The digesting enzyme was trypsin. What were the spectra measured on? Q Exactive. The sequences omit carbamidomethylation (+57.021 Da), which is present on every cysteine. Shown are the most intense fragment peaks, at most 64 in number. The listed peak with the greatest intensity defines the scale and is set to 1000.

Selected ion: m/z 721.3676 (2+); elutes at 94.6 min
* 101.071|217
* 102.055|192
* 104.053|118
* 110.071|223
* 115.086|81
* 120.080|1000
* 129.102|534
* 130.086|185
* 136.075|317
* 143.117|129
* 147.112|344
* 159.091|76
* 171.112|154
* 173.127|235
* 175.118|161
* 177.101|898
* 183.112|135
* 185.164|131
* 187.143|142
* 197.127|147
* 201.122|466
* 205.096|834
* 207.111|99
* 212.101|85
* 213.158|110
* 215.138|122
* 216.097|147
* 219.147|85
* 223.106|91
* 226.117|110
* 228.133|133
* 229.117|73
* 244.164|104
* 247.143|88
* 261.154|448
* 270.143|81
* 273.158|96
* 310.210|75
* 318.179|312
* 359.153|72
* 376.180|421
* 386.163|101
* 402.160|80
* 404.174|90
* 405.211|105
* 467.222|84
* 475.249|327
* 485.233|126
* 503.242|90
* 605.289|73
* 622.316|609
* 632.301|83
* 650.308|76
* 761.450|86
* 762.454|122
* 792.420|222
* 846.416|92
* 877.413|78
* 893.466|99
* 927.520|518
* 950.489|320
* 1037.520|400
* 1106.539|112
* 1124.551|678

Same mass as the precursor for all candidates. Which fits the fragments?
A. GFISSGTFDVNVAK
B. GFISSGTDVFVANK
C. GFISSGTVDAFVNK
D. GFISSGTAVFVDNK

Option D.

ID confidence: firm, 99%
Fragment assignments: 120.08 -> immonium F, 129.10 -> y1-H2O+, 130.09 -> y1-NH3+, 143.12 -> int. AV-CO, 147.11 -> y1+, 171.11 -> int. AV, 173.13 -> int. IS-CO, 177.10 -> a2+, 183.11 -> int. IS-H2O, 201.12 -> int. IS, 205.10 -> b2+, 219.15 -> int. VF-CO, 247.14 -> int. VF, 261.15 -> y2+, 318.18 -> b3+, 359.15 -> y3-NH3+, 376.18 -> y3+, 405.21 -> b4+, 475.25 -> y4+, 605.29 -> y5-NH3+, 622.32 -> y5+, 632.30 -> b7-H2O+, 650.31 -> b7+, 792.42 -> y7+, 893.47 -> y8+, 950.49 -> y9+, 1037.52 -> y10+, 1106.54 -> y11-H2O+, 1124.55 -> y11+